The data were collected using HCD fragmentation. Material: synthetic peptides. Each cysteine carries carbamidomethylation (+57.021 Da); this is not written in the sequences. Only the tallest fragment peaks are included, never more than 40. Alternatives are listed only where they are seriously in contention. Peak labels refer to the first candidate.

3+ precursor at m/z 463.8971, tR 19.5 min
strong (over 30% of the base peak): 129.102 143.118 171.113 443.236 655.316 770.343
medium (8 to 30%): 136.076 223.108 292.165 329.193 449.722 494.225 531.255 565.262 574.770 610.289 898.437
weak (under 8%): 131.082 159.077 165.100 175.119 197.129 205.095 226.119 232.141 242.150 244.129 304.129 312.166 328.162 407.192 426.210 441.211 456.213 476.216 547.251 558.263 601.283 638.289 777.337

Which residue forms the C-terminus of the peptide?
Arginine, symbol R.

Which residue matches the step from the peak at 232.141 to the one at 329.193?
They sit 97.052 apart, and that matches proline (P) (residue mass 97.053).

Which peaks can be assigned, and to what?
| m/z | ion |
|---|---|
| 655.316 | y6 |
| 143.118 | a2 |
| 171.113 | b2 |
| 770.343 | y7 |
| 443.236 | y4 |
| 610.289 | y11^2 |
| 329.193 | y3 |
| 449.722 | y8^2 |
| 136.076 | imm(Y) |
| 574.770 | y10^2 |
| 292.165 | internal YK |
| 494.225 | internal SYKD |
| 898.437 | y8 |
| 601.283 | y11-18^2 |
| 407.192 | y11^3 |
| 558.263 | y5 |
| 242.150 | b3 |
| 175.119 | y1 |
| 244.129 | internal KD |
| 165.100 | y3^2 |
| 328.162 | y6^2 |
| 159.077 | internal AS |
| 426.210 | y4-17 |
| 312.166 | y3-17 |
| 638.289 | y6-17 |
| 131.082 | internal AS-28 |
| 232.141 | y2 |
| 441.211 | y8-17^2 |

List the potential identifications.
GLASYKDPDNPGR
Match probability: 99%